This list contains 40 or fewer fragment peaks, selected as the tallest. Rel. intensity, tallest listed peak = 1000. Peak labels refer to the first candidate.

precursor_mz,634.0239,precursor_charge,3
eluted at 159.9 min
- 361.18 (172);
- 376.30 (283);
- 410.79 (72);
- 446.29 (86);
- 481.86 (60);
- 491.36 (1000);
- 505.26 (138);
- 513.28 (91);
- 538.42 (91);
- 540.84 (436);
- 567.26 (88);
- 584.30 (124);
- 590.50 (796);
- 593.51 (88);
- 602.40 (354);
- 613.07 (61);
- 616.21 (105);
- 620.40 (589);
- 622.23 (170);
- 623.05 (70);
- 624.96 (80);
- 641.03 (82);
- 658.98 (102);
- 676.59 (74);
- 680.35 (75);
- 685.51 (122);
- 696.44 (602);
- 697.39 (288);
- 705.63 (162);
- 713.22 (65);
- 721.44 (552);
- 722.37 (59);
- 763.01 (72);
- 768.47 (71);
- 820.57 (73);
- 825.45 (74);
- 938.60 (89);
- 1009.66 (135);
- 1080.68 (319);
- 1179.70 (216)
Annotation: 361.18 -> y4++, 376.30 -> y1, 410.79 -> y5++, 446.29 -> y6++, 481.86 -> y7++, 491.36 -> y2, 505.26 -> b10++, 513.28 -> b5, 538.42 -> y8++, 540.84 -> b11++, 567.26 -> b6-NH3, 584.30 -> b6, 590.50 -> b12++, 593.51 -> y9-H2O++, 602.40 -> y9++, 620.40 -> y3, 641.03 -> b13++, 658.98 -> y10++, 680.35 -> b7-NH3, 685.51 -> y11-H2O++, 696.44 -> b14-H2O++, 705.63 -> b14++, 721.44 -> y4, 722.37 -> y4 13C, 763.01 -> b15++, 820.57 -> y5, 825.45 -> b8, 938.60 -> b9, 1009.66 -> b10, 1080.68 -> b11, 1179.70 -> b12
Likeliest peptide: VADNLAIQLAAVTEDK[+229.1629] 99%
Calculated mass: 1899.0516 Da
Precursor error: -0.9 ppm
Backbone bonds with an ion: 11 of 15
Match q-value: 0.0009
Source protein: Interleukin enhancer-binding factor 3 (ILF3, Q12906)
Protein positions: 128-143

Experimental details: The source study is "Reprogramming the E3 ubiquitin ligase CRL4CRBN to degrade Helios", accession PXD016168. Origin (species): Homo sapiens. Conditions of this sample: run type: fraction series; strain: Jurkat; material: cells; health: T-cell acute lymphoblastic leukemia cell line; time: 4 hours; tmt channels: vehicle (DMSO) x3, ALV1 1 µM, ALV2 1 µM; fraction: 23. The proteins had been digested by trypsin. Instrument and fragmentation method: Orbitrap Fusion Lumos, CID. Fragment tolerance: 0.5 m/z.